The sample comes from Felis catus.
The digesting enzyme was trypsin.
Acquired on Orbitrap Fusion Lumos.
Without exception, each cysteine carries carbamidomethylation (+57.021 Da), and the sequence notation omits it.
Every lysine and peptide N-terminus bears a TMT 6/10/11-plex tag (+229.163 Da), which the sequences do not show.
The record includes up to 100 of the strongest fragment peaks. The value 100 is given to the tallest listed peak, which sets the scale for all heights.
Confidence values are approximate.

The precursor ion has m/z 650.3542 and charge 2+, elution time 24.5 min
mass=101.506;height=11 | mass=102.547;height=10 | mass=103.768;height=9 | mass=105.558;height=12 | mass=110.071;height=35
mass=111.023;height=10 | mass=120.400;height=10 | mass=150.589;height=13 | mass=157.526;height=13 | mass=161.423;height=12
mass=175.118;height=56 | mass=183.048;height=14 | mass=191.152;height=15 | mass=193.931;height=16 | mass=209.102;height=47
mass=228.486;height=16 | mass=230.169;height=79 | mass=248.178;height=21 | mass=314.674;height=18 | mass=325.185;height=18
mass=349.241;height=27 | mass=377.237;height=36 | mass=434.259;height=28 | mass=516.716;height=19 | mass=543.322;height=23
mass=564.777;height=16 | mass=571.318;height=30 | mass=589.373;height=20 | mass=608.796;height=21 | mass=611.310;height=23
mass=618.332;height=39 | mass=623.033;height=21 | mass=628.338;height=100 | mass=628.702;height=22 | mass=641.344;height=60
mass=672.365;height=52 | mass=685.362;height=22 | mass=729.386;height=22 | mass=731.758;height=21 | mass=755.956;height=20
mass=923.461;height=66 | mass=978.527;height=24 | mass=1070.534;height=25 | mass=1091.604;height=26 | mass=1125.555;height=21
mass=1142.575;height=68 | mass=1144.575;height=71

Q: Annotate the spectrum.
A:
| m/z | ion |
|---|---|
| 175.118 | y1 +R |
| 628.338 | y5 |
| 314.674 | y5++ |
| 729.386 | y6 +T |
| 923.461 | y8 +GH |
| 377.237 | b1 +F |
| 434.259 | b2 +G |
| 571.318 | b3 +H |
| 672.365 | b4 +T |
| 611.310 | y5-NH3 |
| 978.527 | b7-H2O |
| 349.241 | a1 |
| 543.322 | a3 |
| 641.344 | parent-H2O++ |
| 325.185 | int(PVQ) |
| 110.071 | imm. H |
| 230.169 | intact tag |

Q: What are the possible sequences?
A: FGHTPVQER (confidence 99%)

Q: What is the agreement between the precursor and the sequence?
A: Error in ppm: +0.3 (calculated m/z 650.3540).